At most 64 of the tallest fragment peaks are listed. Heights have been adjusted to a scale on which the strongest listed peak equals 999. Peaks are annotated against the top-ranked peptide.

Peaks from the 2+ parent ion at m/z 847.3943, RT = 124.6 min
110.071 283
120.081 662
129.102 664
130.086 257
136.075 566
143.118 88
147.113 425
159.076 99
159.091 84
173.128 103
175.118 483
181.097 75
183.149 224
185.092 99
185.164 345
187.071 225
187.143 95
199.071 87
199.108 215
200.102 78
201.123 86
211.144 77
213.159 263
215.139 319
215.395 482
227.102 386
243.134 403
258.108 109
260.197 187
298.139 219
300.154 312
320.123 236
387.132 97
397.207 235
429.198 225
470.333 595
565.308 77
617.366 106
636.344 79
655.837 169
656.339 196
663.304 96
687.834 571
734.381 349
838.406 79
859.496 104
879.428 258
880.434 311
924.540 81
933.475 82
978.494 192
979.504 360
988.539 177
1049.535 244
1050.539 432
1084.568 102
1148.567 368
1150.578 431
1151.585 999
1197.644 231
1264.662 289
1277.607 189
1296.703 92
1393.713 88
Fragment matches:
* 120.081 = F immonium
* 129.102 = y1-H2O
* 130.086 = y1-NH3
* 147.113 = y1
* 260.197 = y2
* 320.123 = b3
* 387.132 = int PEC[Carbamidomethyl]
* 470.333 = y4
* 617.366 = y5
* 655.837 = y11-CH4SO(2+)
* 656.339 = y11-CH4SO(2+) 13C
* 687.834 = y11(2+)
* 859.496 = y7
* 924.540 = y8-CH4SO
* 988.539 = y8
* 1084.568 = y9-CH4SO
* 1148.567 = y9
* 1277.607 = y10
Candidate sequences:
1. FGDPEC[Carbamidomethyl]EELM[Oxidation]PLIK 0.99
Backbone bonds with an ion: 9 of 13; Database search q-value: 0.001; Precursor neutral mass: 1692.774 Da; Stretches of unproven order: F1-D3, E8-L9, P11-L12

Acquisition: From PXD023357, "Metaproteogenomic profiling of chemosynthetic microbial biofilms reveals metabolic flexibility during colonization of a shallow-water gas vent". Sample conditions: organism: microbial mat metagenome (Epsilon- and Gammaproteobacteria); material: filamentous microbial biofilm; setting: shallow-water marine gas vent, about 3 m depth; extract: total protein, Laemmli buffer and urea, in-gel trypsin digest; method: label-free nanoLC-MS/MS, C18, Q Exactive HF, data-dependent acquisition. Cleaved with trypsin.